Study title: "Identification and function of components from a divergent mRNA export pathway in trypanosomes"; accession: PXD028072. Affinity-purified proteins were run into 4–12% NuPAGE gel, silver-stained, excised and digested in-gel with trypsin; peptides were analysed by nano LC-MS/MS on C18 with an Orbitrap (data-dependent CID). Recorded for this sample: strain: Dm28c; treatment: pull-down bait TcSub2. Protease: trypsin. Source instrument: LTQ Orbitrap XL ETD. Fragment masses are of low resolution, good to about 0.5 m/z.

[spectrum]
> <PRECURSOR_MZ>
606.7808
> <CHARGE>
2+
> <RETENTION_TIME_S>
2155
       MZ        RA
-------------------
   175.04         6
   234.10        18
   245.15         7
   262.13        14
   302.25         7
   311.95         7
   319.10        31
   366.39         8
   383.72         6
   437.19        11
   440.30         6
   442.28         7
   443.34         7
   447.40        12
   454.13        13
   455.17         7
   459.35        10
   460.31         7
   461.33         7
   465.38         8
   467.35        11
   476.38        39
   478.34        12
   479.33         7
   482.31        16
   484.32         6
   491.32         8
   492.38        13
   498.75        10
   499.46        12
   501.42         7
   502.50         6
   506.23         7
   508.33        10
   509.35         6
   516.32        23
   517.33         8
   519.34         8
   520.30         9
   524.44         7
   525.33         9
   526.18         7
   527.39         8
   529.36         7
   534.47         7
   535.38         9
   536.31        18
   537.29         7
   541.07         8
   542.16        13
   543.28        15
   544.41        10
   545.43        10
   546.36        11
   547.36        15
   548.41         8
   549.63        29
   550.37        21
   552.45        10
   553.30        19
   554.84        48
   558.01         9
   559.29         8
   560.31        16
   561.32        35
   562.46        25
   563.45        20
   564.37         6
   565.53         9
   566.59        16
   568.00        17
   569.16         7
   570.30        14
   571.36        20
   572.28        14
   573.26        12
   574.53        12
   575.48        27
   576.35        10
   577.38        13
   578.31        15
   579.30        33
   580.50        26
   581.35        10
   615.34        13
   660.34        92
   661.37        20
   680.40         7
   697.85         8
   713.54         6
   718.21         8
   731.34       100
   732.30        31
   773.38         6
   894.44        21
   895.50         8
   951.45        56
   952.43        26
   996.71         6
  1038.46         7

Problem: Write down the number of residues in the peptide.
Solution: It has 11 residues.

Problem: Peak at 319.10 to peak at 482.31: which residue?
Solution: The spacing of 163.21 matches tyrosine (Y), whose residue mass is 163.06.

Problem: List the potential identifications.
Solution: NFGYAGSGFHR
Estimated confidence: firm, 99%

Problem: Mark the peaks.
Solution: 731.34 y7 | 660.34 y6 | 951.45 y9 | 476.38 y9^2+ | 319.10 b3 | 732.30 y7 M+1 | 952.43 y9 M+1 | 516.32 y4 | 894.44 y8 | 661.37 y6 M+1 | 553.30 b5 | 234.10 a2 | 482.31 b4 | 262.13 b2 | 454.13 a4 | 459.35 y3 | 895.50 y8 M+1 | 366.39 y7^2+ | 517.33 y4 M+1 | 1038.46 b10 | 680.40 b7-17 | 245.15 b2-17 | 442.28 y3-17 | 175.04 y1

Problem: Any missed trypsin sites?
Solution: It has none.

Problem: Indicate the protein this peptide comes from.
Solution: Peptidyl-prolyl cis-trans isomerase (CYP A, Q9U664), residues 55 to 65.

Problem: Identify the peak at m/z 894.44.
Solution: m/z 894.44 represents y8, namely the last 8 residues (YAGSGFHR), charge 1+.

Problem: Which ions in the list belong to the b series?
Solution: b2, b3, b4, b5 and b10.